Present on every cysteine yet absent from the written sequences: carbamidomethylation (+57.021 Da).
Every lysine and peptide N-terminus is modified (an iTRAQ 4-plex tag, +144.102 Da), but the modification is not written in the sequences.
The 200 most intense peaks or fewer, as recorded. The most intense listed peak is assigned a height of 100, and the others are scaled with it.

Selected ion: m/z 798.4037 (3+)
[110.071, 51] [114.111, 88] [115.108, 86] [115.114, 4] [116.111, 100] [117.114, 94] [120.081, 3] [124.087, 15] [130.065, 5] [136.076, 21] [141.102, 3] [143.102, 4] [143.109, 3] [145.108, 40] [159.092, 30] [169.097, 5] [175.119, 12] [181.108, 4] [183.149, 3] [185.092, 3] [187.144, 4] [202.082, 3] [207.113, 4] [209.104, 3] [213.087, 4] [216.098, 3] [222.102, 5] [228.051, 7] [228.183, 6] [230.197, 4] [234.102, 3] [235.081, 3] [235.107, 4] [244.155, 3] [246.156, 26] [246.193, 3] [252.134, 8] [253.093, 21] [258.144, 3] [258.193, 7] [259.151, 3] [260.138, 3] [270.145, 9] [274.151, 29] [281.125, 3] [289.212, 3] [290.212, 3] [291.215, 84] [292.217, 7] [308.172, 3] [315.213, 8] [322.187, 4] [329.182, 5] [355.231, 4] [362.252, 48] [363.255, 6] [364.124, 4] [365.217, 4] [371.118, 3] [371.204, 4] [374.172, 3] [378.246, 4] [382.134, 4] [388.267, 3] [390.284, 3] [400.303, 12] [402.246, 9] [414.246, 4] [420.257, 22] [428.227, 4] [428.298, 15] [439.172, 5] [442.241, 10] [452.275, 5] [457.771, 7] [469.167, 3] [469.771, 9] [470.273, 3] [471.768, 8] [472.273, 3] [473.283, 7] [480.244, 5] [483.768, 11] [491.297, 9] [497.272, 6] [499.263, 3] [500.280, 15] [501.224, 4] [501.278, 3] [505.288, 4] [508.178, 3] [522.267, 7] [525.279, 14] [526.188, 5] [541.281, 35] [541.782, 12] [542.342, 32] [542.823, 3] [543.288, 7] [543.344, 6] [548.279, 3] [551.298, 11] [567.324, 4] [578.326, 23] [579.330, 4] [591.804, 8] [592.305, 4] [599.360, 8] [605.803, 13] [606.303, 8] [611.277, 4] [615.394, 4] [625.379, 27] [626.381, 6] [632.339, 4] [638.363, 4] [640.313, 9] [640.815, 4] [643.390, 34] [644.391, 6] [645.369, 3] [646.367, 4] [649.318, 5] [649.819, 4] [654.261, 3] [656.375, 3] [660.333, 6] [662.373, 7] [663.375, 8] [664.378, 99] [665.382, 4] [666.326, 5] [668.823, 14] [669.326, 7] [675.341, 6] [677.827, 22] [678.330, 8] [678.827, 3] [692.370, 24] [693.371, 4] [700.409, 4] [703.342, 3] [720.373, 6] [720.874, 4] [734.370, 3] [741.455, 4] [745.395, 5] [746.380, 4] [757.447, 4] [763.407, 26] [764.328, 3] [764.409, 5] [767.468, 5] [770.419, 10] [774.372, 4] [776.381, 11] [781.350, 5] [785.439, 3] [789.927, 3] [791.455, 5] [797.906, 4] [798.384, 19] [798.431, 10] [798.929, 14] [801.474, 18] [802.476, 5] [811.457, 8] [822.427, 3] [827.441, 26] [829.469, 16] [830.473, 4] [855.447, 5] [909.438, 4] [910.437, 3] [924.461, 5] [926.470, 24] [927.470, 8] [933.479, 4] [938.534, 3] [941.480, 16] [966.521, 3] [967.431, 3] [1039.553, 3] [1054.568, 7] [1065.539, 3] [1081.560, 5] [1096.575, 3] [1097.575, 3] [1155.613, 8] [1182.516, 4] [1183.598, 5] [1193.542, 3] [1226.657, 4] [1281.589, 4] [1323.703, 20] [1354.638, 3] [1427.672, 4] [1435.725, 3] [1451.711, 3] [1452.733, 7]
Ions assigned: 291.215 y1 +K, 362.252 y2 +A, 491.297 y3 +E, 578.326 y4 +S, 692.370 y5 +N, 763.407 y6 +A, 926.470 y7 +Y, 1039.553 y8 +I, 1096.575 y9 +G, 1183.598 y10 +S, 1427.672 y12 +DE, 258.193 b1 +L, 315.213 b2 +G, 428.298 b3 +I, 542.342 b4 +N, 643.390 b5 +T, 829.469 b6 +W, 966.521 b7 +H, 483.768 b7++, 1081.560 b8 +D, 541.281 b8++, 605.803 b9++ +E, 649.318 b10++ +S, 677.827 b11++ +G, 734.370 b12++ +I, 473.283 y3-H2O, 675.341 y5-NH3, 745.395 y6-H2O, 746.380 y6-NH3, 909.438 y7-NH3, 625.379 b5-H2O, 811.457 b6-H2O, 640.313 b10-H2O++, 668.823 b11-H2O++, 230.197 a1, 400.303 a3, 615.394 a5, 801.474 a6, 938.534 a7, 202.082 internal NS, 207.113 internal YA-CO, 216.098 internal NT, 235.107 internal YA, 253.093 internal HD, 258.144 internal SGI, 329.182 internal INT, 364.124 internal HDE-H2O, 382.134 internal HDE, 439.172 internal WHD, 469.167 internal HDES, 110.071 imm. H, 136.076 imm. Y, 159.092 imm. W, 145.108 whole tag, 114.111 reporter ion, 115.108 reporter ion, 115.114 reporter ion, 116.111 reporter ion, 117.114 reporter ion, 292.217 y1 isotope, 363.255 y2 isotope, 541.782 b8++ isotope, 543.344 b4 isotope, 579.330 y4 isotope, 606.303 b9++ isotope, 626.381 b5-H2O isotope, 640.815 b10-H2O++ isotope, 644.391 b5 isotope, 649.819 b10++ isotope, 669.326 b11-H2O++ isotope, 678.330 b11++ isotope, 678.827 b11++ 2nd isotope, 693.371 y5 isotope, 764.409 y6 isotope, 802.476 a6 isotope, 830.473 b6 isotope, 910.437 y7-NH3 isotope, 927.470 y7 isotope, 1097.575 y9 isotope
Call: LGINTWHDESGIYANSEAK
Probability: 99%
Lower-ranked matches: n/a
Monoisotopic mass: 2392.1903 Da
Mass error: -0.4 ppm
Explained intensity: 61%
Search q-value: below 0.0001
From protein: Cilia- and flagella-associated protein 95 (Cfap95, Q9CQC3)
Position in protein: 196-214
Protein's organism: Mus musculus
Residues the ladder does not order: none

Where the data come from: The sample derives from Mus musculus. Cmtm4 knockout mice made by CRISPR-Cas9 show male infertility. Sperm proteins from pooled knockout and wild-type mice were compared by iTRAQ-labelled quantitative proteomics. The sample: material: sperm; itraq mix: Cmtm4 knockout and wild type. The protein sample was treated with trypsin for digestion. Spectra were acquired on Q Exactive.